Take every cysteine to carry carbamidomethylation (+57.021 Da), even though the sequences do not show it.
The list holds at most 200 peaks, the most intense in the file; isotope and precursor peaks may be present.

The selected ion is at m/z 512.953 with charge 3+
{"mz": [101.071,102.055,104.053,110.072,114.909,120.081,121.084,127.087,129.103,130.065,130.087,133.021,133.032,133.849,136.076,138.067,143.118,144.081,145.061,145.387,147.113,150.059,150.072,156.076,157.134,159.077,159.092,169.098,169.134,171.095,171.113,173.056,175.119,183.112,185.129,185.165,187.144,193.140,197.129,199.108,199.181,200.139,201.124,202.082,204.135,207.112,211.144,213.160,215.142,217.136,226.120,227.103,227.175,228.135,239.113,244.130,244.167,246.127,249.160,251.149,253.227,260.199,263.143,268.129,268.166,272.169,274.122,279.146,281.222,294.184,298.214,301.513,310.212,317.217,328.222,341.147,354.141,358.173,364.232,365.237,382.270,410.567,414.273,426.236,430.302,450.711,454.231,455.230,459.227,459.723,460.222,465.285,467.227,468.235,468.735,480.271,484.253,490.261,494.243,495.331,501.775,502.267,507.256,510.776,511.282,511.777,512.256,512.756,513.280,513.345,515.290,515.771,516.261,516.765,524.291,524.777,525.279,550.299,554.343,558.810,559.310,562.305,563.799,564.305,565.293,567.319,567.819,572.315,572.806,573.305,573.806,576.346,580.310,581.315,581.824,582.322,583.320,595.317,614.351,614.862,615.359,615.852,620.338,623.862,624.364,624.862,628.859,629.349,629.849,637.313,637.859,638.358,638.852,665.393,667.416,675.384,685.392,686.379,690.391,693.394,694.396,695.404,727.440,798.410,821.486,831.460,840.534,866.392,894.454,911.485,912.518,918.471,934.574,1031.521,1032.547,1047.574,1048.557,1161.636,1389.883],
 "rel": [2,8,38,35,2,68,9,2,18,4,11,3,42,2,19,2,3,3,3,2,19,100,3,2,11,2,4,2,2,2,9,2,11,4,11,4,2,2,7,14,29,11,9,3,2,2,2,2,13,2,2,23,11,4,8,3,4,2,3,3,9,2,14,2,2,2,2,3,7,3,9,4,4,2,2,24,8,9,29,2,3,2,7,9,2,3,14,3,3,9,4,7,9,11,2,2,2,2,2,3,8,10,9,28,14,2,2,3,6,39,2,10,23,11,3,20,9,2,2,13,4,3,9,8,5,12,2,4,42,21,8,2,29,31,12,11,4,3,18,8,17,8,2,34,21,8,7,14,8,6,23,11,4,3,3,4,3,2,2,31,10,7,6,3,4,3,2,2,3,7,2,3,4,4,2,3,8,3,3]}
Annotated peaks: 150.059 -> y1, 263.143 -> y2, 490.261 -> y4, 227.175 -> b2, 364.232 -> b3, 465.285 -> b4, 580.310 -> b5, 693.394 -> b6, 821.486 -> b7, 1047.574 -> b9, 524.291 -> b9^2+, 1161.636 -> b10, 581.315 -> b10^2+, 637.859 -> b11^2+, 562.305 -> b5-H2O, 675.384 -> b6-H2O, 515.290 -> b9-H2O^2+, 572.315 -> b10-H2O^2+, 572.806 -> b10-NH3^2+, 628.859 -> b11-H2O^2+, 629.349 -> b11-NH3^2+, 685.392 -> b12-H2O^2+, 199.181 -> a2, 341.147 -> internal-PEN, 354.141 -> internal-HTD, 454.231 -> internal-PENI, 467.227 -> internal-IHTD, 567.319 -> internal-PENIL, 102.055 -> Imm-E, 104.053 -> Imm-M, 110.072 -> Imm-H, 365.237 -> b3 isotope, 455.230 -> internal-PENI isotope, 573.305 -> b10-NH3^2+ isotope, 573.806 -> b10-NH3^2+ 2nd isotope, 629.849 -> b11-NH3^2+ isotope, 638.358 -> b11^2+ isotope, 694.396 -> b6 isotope, 695.404 -> b6 2nd isotope
Hits:
1) IIHTDIKPENILM (99%)
Mods: none
Formula: C69H117N17O20S
Share of listed intensity explained: 39%
Peptide ends: one end was not made by the enzyme
Order taken from the database: P8-E9

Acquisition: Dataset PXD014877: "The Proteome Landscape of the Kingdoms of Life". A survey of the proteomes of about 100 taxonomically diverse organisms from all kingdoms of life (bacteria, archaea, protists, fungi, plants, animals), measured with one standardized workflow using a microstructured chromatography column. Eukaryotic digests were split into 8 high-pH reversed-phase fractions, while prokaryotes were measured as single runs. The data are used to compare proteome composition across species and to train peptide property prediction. Conditions of this sample: organism: Gallus gallus; fraction: high-pH fraction 7. Enzyme used for proteolysis: trypsin. MS instrument: Q Exactive | fragmentation: HCD.